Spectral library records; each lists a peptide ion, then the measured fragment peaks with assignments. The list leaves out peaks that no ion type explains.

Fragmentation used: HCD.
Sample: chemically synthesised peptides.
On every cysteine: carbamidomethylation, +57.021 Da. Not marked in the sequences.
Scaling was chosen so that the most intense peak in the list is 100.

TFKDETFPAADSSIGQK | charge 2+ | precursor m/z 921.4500
101.071  5 = Imm-Q
120.081  14 = Imm-F
129.102  100 = y1-H2O+
130.086  6 = y1-NH3+
141.102  2 = internal-PA-CO
147.113  13 = y1+
169.098  6 = internal-PA
186.087  5 = internal-GQ
221.128  48 = a2+
240.134  16 = internal-PAA
244.129  15 = internal-KD
245.077  6 = internal-DE
249.124  11 = b2+
257.161  7 = y2-H2O+
258.109  2 = internal-AAD
258.145  11 = y2-NH3+
275.172  5 = y2+
276.170  9 = internal-FK
315.167  5 = y3-NH3+
328.114  13 = internal-DET-H2O
332.193  34 = y3+
345.180  3 = internal-SSIG
346.125  9 = internal-DET
355.161  41 = internal-PAAD
359.207  4 = b3-H2O+
373.173  10 = internal-KDE
377.217  3 = b3+
391.197  11 = internal-FKD
442.195  11 = internal-PAADS
445.276  22 = y4+
492.245  17 = b4+
493.196  8 = internal-DETF
529.224  10 = internal-PAADSS
532.313  15 = y5+
603.278  15 = b5-H2O+
619.342  30 = y6+
621.289  17 = b5+
704.324  3 = b6-H2O+
716.356  8 = y7-H2O+
717.349  3 = y7-NH3+
722.338  4 = b6+
734.371  12 = y7+
788.375  3 = y8-NH3+
805.406  14 = y8+
851.394  3 = b7-H2O+
869.397  7 = b7+
876.442  7 = y9+
955.481  5 = y10-H2O+
973.495  70 = y10+
1120.563  13 = y11+
1221.623  8 = y12+
1350.649  3 = y13+
1465.693  5 = y14+
Match probability: 0.99

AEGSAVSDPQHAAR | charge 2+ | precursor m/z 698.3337
102.055  2 = Imm-E
110.071  1 = Imm-H
143.118  2 = internal-AV-CO
145.060  2 = internal-GS
159.076  2 = internal-SA
171.112  1 = internal-AV
173.092  11 = a2+
175.119  5 = y1+
187.072  1 = internal-EG
198.087  8 = internal-GSA-H2O
201.087  14 = b2+
216.098  4 = internal-GSA
226.120  1 = internal-PQ
246.155  3 = y2+
256.091  3 = internal-EGS-H2O
258.108  8 = b3+
258.143  1 = internal-SAV
274.104  1 = internal-EGS
282.108  2 = internal-SDP-H2O
300.117  3 = internal-SDP
315.166  2 = internal-GSAV
317.147  2 = a4+
317.193  5 = y3+
327.129  10 = b4-H2O+
341.145  1 = internal-DPQ
345.140  3 = b4+
363.178  2 = internal-PQH
397.697  1 = y7++
398.163  5 = b5-H2O+
434.214  2 = internal-PQHA
437.226  3 = y4-NH3+
441.217  1 = y8++
454.251  5 = y4+
490.749  2 = y9++
497.237  1 = b6-H2O+
505.250  2 = internal-PQHAA
569.781  1 = y11++
582.313  2 = y5+
662.338  5 = y6-NH3+
679.363  100 = y6+
794.388  6 = y7+
864.387  1 = y8-NH3+
881.422  28 = y8+
963.466  1 = y9-NH3+
980.492  14 = y9+
1051.527  7 = y10+
1138.566  2 = y11+
1195.582  7 = y12+
Match probability: 0.99

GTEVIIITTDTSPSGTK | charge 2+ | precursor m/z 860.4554
102.055  11 = Imm-E
129.102  29 = y1-H2O+
141.066  11 = b2-H2O+
147.113  16 = y1+
159.076  11 = b2+
185.092  10 = internal-SP
199.180  12 = internal-II-CO
201.124  20 = internal-EV-CO
215.139  11 = internal-IT
217.083  19 = internal-TD
227.176  12 = internal-II
229.119  22 = internal-EV
270.108  56 = b3-H2O+
288.119  66 = b3+
305.183  8 = y3+
326.245  9 = internal-VII
330.168  16 = internal-TEV
343.160  11 = internal-PSGT
359.194  19 = a4+
369.178  11 = b4-H2O+
387.188  86 = b4+
471.257  19 = y5-H2O+
472.274  32 = a5+
482.261  26 = b5-H2O+
489.267  100 = y5+
500.268  44 = b5+
576.301  29 = y6+
585.359  10 = a6+
595.348  19 = b6-H2O+
613.359  22 = b6+
677.342  32 = y7+
792.385  24 = y8+
851.934  11 = precursor-NH3++
893.423  41 = y9+
976.470  14 = y10-H2O+
994.467  91 = y10+
1089.550  10 = y11-H2O+
1107.553  96 = y11+
1202.628  10 = y12-H2O+
1220.637  79 = y12+
1333.727  20 = y13+
1334.736  22 = y13+ isotope
Match probability: 0.99

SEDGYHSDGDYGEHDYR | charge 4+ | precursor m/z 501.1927
110.071  53 = Imm-H
136.076  65 = Imm-Y
159.077  5 = internal-GE-CO
175.119  12 = y1+
187.071  6 = internal-GE
189.087  100 = a2+
193.097  5 = internal-GY-CO
199.072  4 = b2-H2O+
203.066  3 = internal-SD
217.082  40 = b2+
221.093  3 = internal-GY
225.099  7 = internal-HS
253.093  7 = internal-HD
295.638  46 = y4++
301.127  5 = internal-YH
332.111  3 = b3+
338.182  77 = y2+
351.153  9 = y5-H2O++
358.150  6 = internal-GYH
360.159  5 = y5++
375.116  5 = internal-SDGD
388.670  25 = y6++
439.157  4 = internal-GEHD
445.181  10 = internal-GYHS
453.209  30 = y3+
461.194  5 = y7-H2O++
470.202  93 = y7++
473.176  11 = internal-DGYH
484.192  53 = y12+++
527.714  3 = y8++
538.547  7 = y13+++
556.223  24 = y9++
557.554  30 = y14+++
590.273  38 = y4+
595.896  66 = y15+++
613.736  13 = y10++
638.912  6 = y16+++
648.249  9 = y11-H2O++
657.253  45 = y11++
716.782  12 = y12-H2O++
719.311  10 = y5+
725.782  22 = y12++
776.332  35 = y6+
939.396  8 = y7+
1111.442  4 = y9+
Match probability: 0.99

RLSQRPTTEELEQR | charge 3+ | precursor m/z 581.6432
112.087  3 = Imm-R-NH3
157.109  4 = y1-H2O+
158.093  3 = y1-NH3+
175.119  16 = y1+
270.193  3 = b2+
285.166  2 = y2-H2O+
286.150  6 = y2-NH3+
303.178  64 = y2+
312.683  2 = b5-NH3++
321.196  22 = b5++
357.224  2 = b3+
411.735  2 = b7-NH3++
432.219  3 = y3+
470.767  1 = b8++
485.284  3 = b4+
535.293  9 = b9++
545.305  9 = y4+
551.773  4 = y9++
575.640  21 = precursor-H2O+++
575.969  100 = precursor-NH3+++
591.298  4 = b10-NH3++
599.813  29 = b10++
624.359  9 = b5-NH3+
629.818  1 = y10++
641.387  2 = b5+
647.346  1 = b11-H2O++
647.844  3 = b11-NH3++
656.354  21 = b11++
674.348  10 = y5+
693.855  2 = y11++
711.869  2 = b12-H2O++
712.365  9 = b12-NH3++
720.876  98 = b12++
737.369  9 = y12++
776.395  1 = b13-NH3++
784.907  16 = b13++
793.911  24 = y13++
803.392  6 = y6+
822.451  2 = b7-NH3+
904.436  6 = y7+
1005.479  2 = y8+
1052.551  1 = b9-NH3+
1102.538  11 = y9+
1181.589  1 = b10-NH3+
Match probability: 0.99

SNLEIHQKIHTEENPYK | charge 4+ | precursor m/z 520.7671
110.072  23 = Imm-H
129.102  29 = y1-H2O+
130.087  20 = y1-NH3+
136.076  12 = Imm-Y
147.113  38 = y1+
174.087  12 = a2+
185.056  26 = b2-NH3+
200.139  16 = internal-NL-CO
202.082  73 = b2+
215.139  22 = internal-LE-CO
228.134  12 = internal-NL
243.134  27 = internal-LE
251.151  19 = internal-IH
266.124  9 = internal-HQ
298.139  6 = b3-NH3+
310.176  10 = y2+
357.177  9 = internal-NLE
381.176  7 = y6-H2O++
407.230  33 = y3+
427.183  10 = b4-NH3+
507.307  8 = internal-IHQK
508.593  55 = y12+++
516.511  9 = precursor-NH3++++
516.762  9 = precursor-NH3++++ isotope
546.287  66 = y13+++
565.783  8 = y9++
589.300  30 = y14+++
626.996  100 = y15+++
629.828  14 = y10++
630.325  17 = y10++ isotope
650.318  16 = y5+
665.011  21 = y16+++
665.345  30 = y16+++ isotope
676.339  8 = b6-H2O+
684.852  17 = y11-H2O++
685.345  30 = y11-NH3++
693.855  26 = y11++
753.379  8 = y12-H2O++
762.384  47 = y12++
771.885  6 = b13-NH3++
779.356  14 = y6+
818.926  18 = y13++
828.905  10 = b14-NH3++
874.445  7 = y14-H2O++
880.406  27 = y7+
883.449  10 = y14++
883.951  12 = y14++ isotope
1017.462  12 = y8+
Match probability: 0.99